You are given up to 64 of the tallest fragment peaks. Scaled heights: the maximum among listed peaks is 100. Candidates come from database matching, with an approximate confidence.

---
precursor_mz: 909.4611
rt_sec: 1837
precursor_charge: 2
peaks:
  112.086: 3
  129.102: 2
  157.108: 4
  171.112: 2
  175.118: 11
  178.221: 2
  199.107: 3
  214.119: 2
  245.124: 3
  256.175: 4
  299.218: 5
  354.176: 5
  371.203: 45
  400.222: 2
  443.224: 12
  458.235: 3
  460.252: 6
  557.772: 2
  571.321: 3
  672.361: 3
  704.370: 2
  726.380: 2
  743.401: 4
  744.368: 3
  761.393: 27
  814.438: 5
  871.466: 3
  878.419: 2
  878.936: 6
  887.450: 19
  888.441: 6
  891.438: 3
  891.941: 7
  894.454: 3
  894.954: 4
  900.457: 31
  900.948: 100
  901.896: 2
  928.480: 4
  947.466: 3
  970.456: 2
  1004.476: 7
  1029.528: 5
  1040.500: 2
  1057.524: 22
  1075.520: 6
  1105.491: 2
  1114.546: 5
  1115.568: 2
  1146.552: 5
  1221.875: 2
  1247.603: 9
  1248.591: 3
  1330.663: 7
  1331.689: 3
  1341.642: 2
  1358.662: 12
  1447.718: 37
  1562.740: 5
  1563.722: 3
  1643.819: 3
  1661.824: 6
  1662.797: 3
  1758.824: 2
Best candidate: RVDSITAAGGEGPFPTSR
ID confidence: very high, 99%
Also possible: n/a
Formula: C77H124N24O27; Calculated mass: 1816.9068 Da; Precursor mass error: +0.5 ppm; Explained intensity: 83%; Backbone bonds with an ion: 14 of 17; Order taken from the database: P13-F14, P15-S17
Explained peaks:
immonium R-NH3	112.086
y1-H2O	157.108
internal PT-CO	171.112
y1	175.118
internal PT	199.107
y2-NH3	245.124
b2	256.175
b3-NH3	354.176
b3	371.203
y4-NH3	443.224
b4	458.235
y4	460.252
b12 2+	557.772
b5	571.321
b6	672.361
y6	704.370
b7-NH3	726.380
b7	743.401
y7-NH3	744.368
y7	761.393
b8	814.438
b9	871.466
parent-H2O 2+	900.457
parent-NH3 2+	900.948
b10	928.480
y9	947.466
y10	1004.476
a11	1029.528
b11-NH3	1040.500
b11	1057.524
y11	1075.520
b12	1114.546
y12	1146.552
y13	1247.603
a14	1330.663
b14-NH3	1341.642
b14	1358.662
y15	1447.718
y16	1562.740
b17	1643.819
y17	1661.824

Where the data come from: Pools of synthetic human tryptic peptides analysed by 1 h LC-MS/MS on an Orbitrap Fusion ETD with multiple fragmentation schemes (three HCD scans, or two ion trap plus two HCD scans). Experimental condition: run type: standard. Note that fragmentation was by HCD. No biological sample was used; the peptides were synthesised.